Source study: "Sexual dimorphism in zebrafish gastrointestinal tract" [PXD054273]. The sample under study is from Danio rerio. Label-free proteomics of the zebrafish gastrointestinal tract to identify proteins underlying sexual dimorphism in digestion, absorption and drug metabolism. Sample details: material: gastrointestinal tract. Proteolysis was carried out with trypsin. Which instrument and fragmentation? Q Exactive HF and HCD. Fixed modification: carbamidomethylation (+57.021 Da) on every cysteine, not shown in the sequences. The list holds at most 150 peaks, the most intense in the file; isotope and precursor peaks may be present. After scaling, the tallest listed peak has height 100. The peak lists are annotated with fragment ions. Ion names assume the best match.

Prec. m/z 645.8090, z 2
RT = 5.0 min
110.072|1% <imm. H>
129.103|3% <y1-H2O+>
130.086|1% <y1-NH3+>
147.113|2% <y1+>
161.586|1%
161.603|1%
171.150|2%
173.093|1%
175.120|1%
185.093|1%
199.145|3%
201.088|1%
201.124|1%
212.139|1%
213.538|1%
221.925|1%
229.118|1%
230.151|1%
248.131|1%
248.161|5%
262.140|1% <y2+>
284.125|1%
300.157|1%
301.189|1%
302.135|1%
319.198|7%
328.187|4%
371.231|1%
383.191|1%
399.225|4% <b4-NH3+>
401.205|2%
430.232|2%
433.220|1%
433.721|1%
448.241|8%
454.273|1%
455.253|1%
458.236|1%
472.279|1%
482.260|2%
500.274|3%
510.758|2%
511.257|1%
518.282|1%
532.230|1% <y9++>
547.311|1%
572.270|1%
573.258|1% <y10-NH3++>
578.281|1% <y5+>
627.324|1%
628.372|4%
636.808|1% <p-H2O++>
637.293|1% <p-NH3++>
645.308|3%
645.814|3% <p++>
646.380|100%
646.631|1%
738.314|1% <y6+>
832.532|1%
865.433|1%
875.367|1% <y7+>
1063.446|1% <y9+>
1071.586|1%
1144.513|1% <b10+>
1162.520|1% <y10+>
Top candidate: KVSTHCTNTDK (99%)
Mods: only the fixed ones
Molecular formula: C51H87N17O20S
Precursor mass error: +0.0 ppm
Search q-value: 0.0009
From protein: Tumor necrosis factor receptor superfamily member 6 (fas, A0ACD6B665)
Precursor neutral mass: 1289.603 Da
Specificity: one end was not made by the enzyme
Order not shown by the fragments: S3-T4, T7-T9